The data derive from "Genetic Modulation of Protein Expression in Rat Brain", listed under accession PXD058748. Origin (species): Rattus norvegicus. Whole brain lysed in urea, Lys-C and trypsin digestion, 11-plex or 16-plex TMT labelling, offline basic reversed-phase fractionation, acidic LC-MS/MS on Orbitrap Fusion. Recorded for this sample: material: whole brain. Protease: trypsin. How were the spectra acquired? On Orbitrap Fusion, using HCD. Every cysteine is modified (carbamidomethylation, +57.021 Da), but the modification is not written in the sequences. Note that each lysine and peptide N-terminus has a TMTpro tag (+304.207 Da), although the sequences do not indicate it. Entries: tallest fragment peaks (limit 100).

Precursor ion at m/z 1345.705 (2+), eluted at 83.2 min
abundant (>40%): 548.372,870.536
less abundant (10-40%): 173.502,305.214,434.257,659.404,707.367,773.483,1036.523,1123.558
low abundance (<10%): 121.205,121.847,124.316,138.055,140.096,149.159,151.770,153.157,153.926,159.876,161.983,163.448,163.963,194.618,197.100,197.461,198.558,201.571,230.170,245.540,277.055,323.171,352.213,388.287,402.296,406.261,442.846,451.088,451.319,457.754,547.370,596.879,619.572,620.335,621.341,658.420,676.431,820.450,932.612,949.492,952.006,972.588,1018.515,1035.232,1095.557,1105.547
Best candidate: EWSLESSPAQNWTPPQPK
Match confidence: 99%
Modified residues: only the fixed ones; Chemical formula: C110[13C]14H186N26[15N]4O36; Theoretical neutral mass: 2689.3997 Da; Explained intensity: 71%; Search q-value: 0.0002; Protein match: ADP-ribosylation factor GTPase-activating protein 1 (Arfgap1, Q62848); Neutral mass: 2689.395 Da; Stretches of unproven order: P8-T13
Peak identities: 305.214 cleaved tag, 323.171 int PPQ, 406.261 a1, 434.257 b1, 451.319 y1, 548.372 y2, 620.335 b2, 658.420 y3-H2O, 659.404 y3-NH3, 676.431 y3, 707.367 b3, 773.483 y4, 820.450 b4, 870.536 y5, 949.492 b5, 1018.515 b6-H2O, 1036.523 b6, 1095.557 a7, 1105.547 b7-H2O, 1123.558 b7